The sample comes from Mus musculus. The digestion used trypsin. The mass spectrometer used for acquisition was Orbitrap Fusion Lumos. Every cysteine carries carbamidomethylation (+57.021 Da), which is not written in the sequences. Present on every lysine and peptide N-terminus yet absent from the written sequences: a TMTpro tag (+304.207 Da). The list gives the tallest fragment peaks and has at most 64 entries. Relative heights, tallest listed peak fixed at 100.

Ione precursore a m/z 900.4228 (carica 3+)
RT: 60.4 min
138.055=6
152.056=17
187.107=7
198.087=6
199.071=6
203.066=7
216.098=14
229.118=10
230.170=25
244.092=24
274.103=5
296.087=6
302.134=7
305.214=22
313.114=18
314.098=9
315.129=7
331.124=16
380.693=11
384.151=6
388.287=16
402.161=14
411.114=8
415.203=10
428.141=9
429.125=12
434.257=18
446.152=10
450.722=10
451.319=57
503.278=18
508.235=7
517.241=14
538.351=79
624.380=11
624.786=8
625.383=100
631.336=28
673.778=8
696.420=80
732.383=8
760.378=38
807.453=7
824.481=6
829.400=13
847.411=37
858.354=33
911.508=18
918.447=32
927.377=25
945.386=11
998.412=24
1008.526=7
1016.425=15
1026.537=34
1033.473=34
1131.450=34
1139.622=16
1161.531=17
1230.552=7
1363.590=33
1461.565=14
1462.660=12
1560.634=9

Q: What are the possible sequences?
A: ES(ph)QESADQSDVIDSQASSK
Probability: 0.99

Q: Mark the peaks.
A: 198.087 QS-H2O internal; 203.066 SD internal; 216.098 QS internal; 229.118 ID internal; 244.092 DQ internal; 274.103 SAD internal; 302.134 SDV internal; 305.214 intact tag; 313.114 DQS-H2O internal; 315.129 ADQ internal; 331.124 DQS internal; 402.161 SADQ internal; 434.257 b1; 446.152 DQSD internal; 451.319 y1; 503.278 b2-H3PO4; 538.351 y2; 625.383 y3; 631.336 b3-H3PO4; 696.420 y4; 760.378 b4-H3PO4; 807.453 y5-NH3; 824.481 y5; 847.411 b5-H3PO4; 858.354 b4; 911.508 y6; 918.447 b6-H3PO4; 927.377 b5-H2O; 945.386 b5; 998.412 b6-H2O; 1008.526 y7-H2O; 1016.425 b6; 1026.537 y7; 1033.473 b7-H3PO4; 1131.450 b7; 1139.622 y8; 1161.531 b8-H3PO4; 1363.590 b10-H3PO4; 1461.565 b10; 1462.660 b11-H3PO4; 1560.634 b11